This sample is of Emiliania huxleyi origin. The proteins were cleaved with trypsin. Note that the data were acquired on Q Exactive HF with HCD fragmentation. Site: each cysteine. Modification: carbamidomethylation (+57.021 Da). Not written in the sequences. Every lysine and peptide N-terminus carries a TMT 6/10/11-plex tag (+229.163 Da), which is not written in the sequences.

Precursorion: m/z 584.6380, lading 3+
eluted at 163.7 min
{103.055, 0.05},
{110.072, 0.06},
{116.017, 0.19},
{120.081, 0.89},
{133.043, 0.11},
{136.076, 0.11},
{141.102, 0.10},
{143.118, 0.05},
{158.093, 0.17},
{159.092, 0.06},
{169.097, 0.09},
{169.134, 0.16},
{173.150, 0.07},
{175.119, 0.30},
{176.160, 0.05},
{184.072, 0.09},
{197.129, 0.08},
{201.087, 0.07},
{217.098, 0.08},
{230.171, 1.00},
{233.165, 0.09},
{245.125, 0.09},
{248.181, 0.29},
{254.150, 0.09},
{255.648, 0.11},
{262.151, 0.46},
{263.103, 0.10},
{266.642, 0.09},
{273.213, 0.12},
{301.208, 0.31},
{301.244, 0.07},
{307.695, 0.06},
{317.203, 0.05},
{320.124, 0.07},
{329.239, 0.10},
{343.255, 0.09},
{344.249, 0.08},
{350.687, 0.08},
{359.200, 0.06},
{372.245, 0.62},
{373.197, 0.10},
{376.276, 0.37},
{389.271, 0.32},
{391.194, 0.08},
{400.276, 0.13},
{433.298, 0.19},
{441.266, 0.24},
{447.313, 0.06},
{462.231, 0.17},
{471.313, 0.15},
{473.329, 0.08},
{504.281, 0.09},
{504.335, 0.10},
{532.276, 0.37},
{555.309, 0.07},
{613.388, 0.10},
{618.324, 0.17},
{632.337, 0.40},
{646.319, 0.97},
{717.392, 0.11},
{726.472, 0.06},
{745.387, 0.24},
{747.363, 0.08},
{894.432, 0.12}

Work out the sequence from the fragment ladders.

Precursor at m/z 584.6380 and 3+, hence neutral mass 1750.892 Da.

y series, C-terminal end first, starting from the mass of water plus a proton (19.018):
y1 175.119: +156.101 = R
y2 262.151: +87.032 = S
y3 391.194: +129.043 = E
y4 462.231: +71.037 = A
y6 632.337: +170.106 = a gap that fits A + V, or G + L/I (order open)
y7 747.363: +115.026 = D
y8 894.432: +147.069 = F
How far from the last y ion to MH+? 857.47 = a gap, not read here

From a start of one proton (1.007), the b ions read from the N-terminal end:
b1 301.208: +300.201 = A with the terminal +229.16
b2 372.245: +71.037 = A
b3 532.276: +160.031 = C(+57.02)
b4 646.319: +114.043 = N
b5 745.387: +99.068 = V

b 745.387 plus y 894.432 differs from the neutral mass plus two protons by 113.09 = L/I

What the steps support is AACNVLFD[170.106 Da]AESR; they leave the rest open. L stands for leucine or isoleucine, which have the same mass.

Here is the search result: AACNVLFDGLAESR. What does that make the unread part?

170.106 Da is GL, whose residues add up to 170.106.
Its calculated mass is 1750.888 Da, and the precursor gives 1750.892.

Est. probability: 99%
What each peak is: 120.08 (immonium F), 133.04 (immonium C(cam)), 158.09 (y1-NH3+), 175.12 (y1+), 201.09 (int AE), 230.17 (intact tag), 245.13 (y2-NH3+), 262.15 (y2+), 263.10 (int FD), 273.21 (a1+), 301.21 (b1+), 320.12 (int FDG), 344.25 (a2+), 372.25 (b2+), 391.19 (y3+), 462.23 (y4+), 504.28 (a3+), 532.28 (b3+), 618.32 (a4+), 632.34 (y6+), 646.32 (b4+), 717.39 (a5+), 745.39 (b5+), 747.36 (y7+), 894.43 (y8+)